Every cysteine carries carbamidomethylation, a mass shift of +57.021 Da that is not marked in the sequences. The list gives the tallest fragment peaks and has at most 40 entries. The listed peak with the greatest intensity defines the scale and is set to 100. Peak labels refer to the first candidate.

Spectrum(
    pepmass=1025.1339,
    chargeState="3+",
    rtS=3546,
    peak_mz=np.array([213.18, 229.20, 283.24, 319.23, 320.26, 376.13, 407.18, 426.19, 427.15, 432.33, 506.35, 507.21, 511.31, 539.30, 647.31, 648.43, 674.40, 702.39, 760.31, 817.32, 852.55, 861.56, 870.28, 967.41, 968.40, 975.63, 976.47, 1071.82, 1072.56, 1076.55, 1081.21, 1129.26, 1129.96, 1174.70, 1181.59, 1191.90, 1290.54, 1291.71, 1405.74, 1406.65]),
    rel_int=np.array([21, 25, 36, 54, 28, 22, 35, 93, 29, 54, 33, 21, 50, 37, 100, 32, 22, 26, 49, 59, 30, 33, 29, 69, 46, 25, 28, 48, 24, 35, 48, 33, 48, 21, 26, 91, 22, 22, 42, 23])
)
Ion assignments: 319.23: y3+; 432.33: y4+; 647.31: y6+; 760.31: y7+; 861.56: y8+; 975.63: y9+; 1076.55: y10+; 1290.54: y12+; 1405.74: y13+; 1129.26: y21++; 426.19: b3+; 539.30: b4+; 702.39: b5+; 817.32: b6+; 1174.70: y11-NH3+; 283.24: a2+; 511.31: a4+; 674.40: a5+; 427.15: b3+ isotope; 648.43: y6+ isotope; 1291.71: y12+ isotope
Rank 1: YFDLYDPPPDVSCVDVDTNTISQIGDK (prob. 99%)
Monoisotopic mass: 3072.3910 Da
Intensity explained: 56%
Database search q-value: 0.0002
Taxon: Homo sapiens
Measured neutral mass: 3072.380 Da

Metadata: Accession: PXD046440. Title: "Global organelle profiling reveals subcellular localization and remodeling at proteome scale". Organisms in this study: Homo sapiens and Human coronavirus OC43. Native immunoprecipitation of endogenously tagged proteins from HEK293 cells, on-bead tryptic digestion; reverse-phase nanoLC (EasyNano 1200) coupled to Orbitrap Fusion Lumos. Proteins were proteolysed with trypsin. Measured on Orbitrap Fusion Lumos (HCD). Fragment tolerance: 0.5 m/z.